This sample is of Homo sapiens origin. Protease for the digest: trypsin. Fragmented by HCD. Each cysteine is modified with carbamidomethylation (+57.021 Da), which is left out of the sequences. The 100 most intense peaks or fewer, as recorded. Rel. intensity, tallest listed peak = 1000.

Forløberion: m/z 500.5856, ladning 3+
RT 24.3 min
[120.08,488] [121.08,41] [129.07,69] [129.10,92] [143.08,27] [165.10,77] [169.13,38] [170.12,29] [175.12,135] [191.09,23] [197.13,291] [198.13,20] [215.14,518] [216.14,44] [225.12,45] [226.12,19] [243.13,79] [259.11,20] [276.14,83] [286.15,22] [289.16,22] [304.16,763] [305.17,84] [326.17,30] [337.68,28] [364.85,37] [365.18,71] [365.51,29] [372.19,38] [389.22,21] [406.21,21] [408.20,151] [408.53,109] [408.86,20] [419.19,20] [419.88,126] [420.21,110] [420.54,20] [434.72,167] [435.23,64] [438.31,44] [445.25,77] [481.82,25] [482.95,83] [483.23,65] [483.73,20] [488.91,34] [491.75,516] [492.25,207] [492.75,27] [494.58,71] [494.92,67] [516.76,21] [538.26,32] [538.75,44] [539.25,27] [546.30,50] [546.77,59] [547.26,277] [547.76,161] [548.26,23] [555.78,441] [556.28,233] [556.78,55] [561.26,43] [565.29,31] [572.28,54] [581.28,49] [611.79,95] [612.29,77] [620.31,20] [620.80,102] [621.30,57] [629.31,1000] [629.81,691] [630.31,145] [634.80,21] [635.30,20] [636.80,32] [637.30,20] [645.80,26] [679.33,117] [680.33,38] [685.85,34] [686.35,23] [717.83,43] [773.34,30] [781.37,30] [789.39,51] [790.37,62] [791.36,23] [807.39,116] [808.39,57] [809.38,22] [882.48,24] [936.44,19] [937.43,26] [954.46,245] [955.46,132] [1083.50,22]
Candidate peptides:
* EIFQNGHVRDER, firm, 99%
Formula: C63H98N22O21
Theoretical neutral mass: 1498.7277 Da
Precursor mass error: +4.8 ppm
Organism: Homo sapiens
Stretches of unproven order: V8-R9
Marked peaks:
m/z 175.12: y1
m/z 304.16: y2
m/z 419.19: y3
m/z 337.68: y5^2
m/z 406.21: y6^2
m/z 434.72: y7^2
m/z 491.75: y8^2
m/z 555.78: y9^2
m/z 629.31: y10^2
m/z 419.88: y10^3
m/z 685.85: y11^2
m/z 243.13: b2
m/z 286.15: y2-18
m/z 483.23: y8-17^2
m/z 546.77: y9-18^2
m/z 547.26: y9-17^2
m/z 620.31: y10-18^2
m/z 620.80: y10-17^2
m/z 225.12: b2-18
m/z 372.19: b3-18
m/z 215.14: a2
m/z 494.58: parent-18^3
m/z 276.14: int(FQ)
m/z 389.22: int(IFQ)
m/z 408.20: int(NGHV)
m/z 120.08: Imm-F
m/z 121.08: Imm-F M+1
m/z 216.14: a2 M+1
m/z 305.17: y2 M+1
m/z 420.21: y10^3 M+1
m/z 420.54: y10^3 M+2
m/z 435.23: y7^2 M+1
m/z 483.73: y8-17^2 M+1
m/z 492.25: y8^2 M+1
m/z 492.75: y8^2 M+2
m/z 494.92: parent-18^3 M+1
m/z 547.76: y9-17^2 M+1
m/z 548.26: y9-17^2 M+2
m/z 556.28: y9^2 M+1
m/z 556.78: y9^2 M+2
m/z 621.30: y10-17^2 M+1
m/z 629.81: y10^2 M+1
m/z 630.31: y10^2 M+2
m/z 686.35: y11^2 M+1